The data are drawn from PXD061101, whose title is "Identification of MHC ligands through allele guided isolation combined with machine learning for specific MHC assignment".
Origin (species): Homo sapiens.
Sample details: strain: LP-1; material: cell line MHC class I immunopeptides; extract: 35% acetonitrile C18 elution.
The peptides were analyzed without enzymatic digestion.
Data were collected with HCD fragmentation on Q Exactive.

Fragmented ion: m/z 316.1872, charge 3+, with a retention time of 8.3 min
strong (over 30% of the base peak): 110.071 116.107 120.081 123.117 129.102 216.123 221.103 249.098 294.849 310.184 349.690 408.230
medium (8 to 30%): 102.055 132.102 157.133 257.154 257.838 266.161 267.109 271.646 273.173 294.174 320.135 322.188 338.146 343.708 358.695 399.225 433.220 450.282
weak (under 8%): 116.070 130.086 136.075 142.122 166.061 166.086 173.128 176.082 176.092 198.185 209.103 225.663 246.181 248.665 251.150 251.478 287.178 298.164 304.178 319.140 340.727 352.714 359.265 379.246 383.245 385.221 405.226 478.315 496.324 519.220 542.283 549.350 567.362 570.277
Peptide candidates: {"EHAIHKVL": "99%"}
PTMs: none | Calculated monoisotopic mass: 945.5396 Da | Error: +0.2 ppm | Explained intensity: 39% | Backbone bonds with an ion: 7 of 7 | Protein match: DNA replication licensing factor MCM5 (MCM5, P33992) | Taxon: Homo sapiens | Neutral mass: 945.540 Da
Assignments:
- imm(H), 110.071
- precursor-H2O(3+), 310.184
- b7(2+), 408.230
- b2-H2O, 249.098
- b6-H2O(2+), 349.690
- y1, 132.102
- b3-H2O, 320.135
- a1, 102.055
- b7-H2O(2+), 399.225
- b2, 267.109
- int(AIHK), 450.282
- int(HAI), 322.188
- b6(2+), 358.695
- b4-H2O, 433.220
- b3, 338.146
- y7(3+), 273.173
- y4, 496.324
- b5-H2O, 570.277
- y3, 359.265
- y4(2+), 248.665
- y4-H2O, 478.315
- y6(2+), 340.727
- int(IHK), 379.246